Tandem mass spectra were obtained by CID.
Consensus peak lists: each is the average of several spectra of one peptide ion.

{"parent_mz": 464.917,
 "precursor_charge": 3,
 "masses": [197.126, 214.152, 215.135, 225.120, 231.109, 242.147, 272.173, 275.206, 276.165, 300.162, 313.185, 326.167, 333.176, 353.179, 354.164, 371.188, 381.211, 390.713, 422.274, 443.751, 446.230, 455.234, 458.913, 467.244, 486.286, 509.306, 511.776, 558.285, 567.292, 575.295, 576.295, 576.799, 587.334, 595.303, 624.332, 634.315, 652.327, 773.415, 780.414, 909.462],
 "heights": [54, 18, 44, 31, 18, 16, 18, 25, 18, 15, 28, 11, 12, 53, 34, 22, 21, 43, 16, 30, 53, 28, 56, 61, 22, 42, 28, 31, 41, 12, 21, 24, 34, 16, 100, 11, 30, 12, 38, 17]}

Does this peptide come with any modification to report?
No modification to report.

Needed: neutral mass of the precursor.
(m/z − 1.00728) × 3 = 1391.729 Da.

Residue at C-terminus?
K = lysine.

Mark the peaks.
214.152 (a2); 225.120 (b2-NH3); 242.147 (b2); 275.206 (y2); 276.165 (internal FK); 353.179 (b3-H2O); 354.164 (b3-NH3); 371.188 (b3); 390.713 (y7^2); 422.274 (y3); 446.230 (y8-H2O^2); 455.234 (y8^2); 458.913 (p-H2O^3); 467.244 (b4-NH3); 509.306 (y4); 511.776 (y9^2); 567.292 (y10-H2O^2); 576.295 (y10^2); 576.799 (y10^2 isotope); 595.303 (b5-H2O); 624.332 (y5); 652.327 (b6-H2O); 780.414 (y7); 909.462 (y8)

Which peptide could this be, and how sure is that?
{"QLELEGVDSFKK": "very high"}

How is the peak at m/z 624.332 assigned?
The peak at m/z 624.332 belongs to y5, i.e. the last 5 residues (DSFKK), charge 1+.